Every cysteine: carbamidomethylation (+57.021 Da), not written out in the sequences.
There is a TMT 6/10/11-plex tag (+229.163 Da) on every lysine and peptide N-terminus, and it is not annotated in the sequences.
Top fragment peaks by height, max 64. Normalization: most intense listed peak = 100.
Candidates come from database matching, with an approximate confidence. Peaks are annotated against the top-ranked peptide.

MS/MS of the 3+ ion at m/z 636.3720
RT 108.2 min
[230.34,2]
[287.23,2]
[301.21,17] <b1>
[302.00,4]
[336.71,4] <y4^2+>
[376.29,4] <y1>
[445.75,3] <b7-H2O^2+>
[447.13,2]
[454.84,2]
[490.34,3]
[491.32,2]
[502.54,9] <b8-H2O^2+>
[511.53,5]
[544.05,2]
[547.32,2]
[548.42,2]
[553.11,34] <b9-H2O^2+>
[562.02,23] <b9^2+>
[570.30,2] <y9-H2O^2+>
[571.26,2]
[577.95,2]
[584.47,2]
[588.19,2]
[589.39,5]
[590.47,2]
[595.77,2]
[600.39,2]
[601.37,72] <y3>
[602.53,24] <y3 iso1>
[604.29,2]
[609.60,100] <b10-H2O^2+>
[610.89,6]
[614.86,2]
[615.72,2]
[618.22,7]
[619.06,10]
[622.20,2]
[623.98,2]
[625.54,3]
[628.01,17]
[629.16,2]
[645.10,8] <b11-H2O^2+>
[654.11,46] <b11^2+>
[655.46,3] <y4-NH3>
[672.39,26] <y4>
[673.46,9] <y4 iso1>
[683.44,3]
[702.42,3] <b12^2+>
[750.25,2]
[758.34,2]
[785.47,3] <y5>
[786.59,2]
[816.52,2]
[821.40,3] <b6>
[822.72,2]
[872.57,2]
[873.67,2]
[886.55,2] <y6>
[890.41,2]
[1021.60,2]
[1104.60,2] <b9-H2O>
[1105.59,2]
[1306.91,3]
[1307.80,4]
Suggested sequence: ATNSFASLTIAPQK
Confidence: 0.99
PTMs: only the fixed ones
Theoretical neutral mass: 1906.0930 Da
Share of listed intensity explained: 76%
Protein match: Uncharacterized protein (PAPYR_113, A0ABQ8V1E3)
Residues: 3-16
Species: Paratrimastix pyriformis
Order not shown by the fragments: T2-A6, S7-L8

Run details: This one is from Paratrimastix pyriformis. Recorded for this sample: material: cells; tmt channels: differential centrifugation subcellular fractions (LOPIT). Enzymatic digestion was performed using trypsin. For these measurements the instrument was Orbitrap Fusion and fragmentation was done by CID. Fragment m/z values are accurate only to about 0.5.